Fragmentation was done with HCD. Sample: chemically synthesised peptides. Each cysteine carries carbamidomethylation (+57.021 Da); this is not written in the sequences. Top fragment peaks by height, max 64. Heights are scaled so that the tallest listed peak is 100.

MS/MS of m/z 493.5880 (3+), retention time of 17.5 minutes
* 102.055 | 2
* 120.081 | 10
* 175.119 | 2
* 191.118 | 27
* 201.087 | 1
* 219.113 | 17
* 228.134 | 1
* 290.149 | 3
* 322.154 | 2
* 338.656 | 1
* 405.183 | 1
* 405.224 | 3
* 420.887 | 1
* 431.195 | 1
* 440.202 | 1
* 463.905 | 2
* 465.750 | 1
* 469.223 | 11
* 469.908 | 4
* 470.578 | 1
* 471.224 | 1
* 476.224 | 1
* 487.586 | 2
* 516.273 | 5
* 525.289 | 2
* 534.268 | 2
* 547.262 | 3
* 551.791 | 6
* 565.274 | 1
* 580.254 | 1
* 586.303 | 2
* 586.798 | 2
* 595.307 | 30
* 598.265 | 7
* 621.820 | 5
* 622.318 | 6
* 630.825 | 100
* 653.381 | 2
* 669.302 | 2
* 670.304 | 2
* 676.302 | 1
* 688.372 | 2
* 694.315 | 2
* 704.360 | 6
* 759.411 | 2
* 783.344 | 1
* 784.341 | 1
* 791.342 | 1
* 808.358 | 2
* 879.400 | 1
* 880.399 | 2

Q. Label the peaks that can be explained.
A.
* 630.825 = y11^2+
* 595.307 = y10^2+
* 191.118 = a2
* 219.113 = b2
* 469.223 = b9-NH3^2+
* 120.081 = immonium F
* 551.791 = y9^2+
* 704.360 = y12^2+
* 622.318 = y11-NH3^2+
* 621.820 = y11-H2O^2+
* 516.273 = y8^2+
* 469.908 = y12^3+
* 290.149 = b3
* 808.358 = b8-H2O
* 175.119 = y1
* 586.798 = y10-NH3^2+
* 586.303 = y10-H2O^2+
* 487.586 = precursor-H2O^3+
* 653.381 = y5
* 525.289 = y4
* 420.887 = y11^3+
* 465.750 = y7^2+

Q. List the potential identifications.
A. AFASATNYKNHVR - almost certain, 99%